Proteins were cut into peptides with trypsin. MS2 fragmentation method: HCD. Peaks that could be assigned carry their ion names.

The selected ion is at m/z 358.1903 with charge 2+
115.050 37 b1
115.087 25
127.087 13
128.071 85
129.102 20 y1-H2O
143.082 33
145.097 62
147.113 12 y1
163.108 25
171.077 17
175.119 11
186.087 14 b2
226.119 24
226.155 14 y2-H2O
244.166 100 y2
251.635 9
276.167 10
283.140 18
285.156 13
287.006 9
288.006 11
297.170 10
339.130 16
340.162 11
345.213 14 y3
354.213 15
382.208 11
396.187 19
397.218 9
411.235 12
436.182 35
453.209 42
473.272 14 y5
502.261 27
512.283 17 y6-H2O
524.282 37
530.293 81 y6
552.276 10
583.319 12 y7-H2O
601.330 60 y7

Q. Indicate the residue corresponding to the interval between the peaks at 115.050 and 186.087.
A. Measured gap 71.037 versus residue mass 71.037: a match to alanine (A).

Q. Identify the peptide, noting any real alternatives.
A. [Carbamyl]-AAGGATPK (0.99)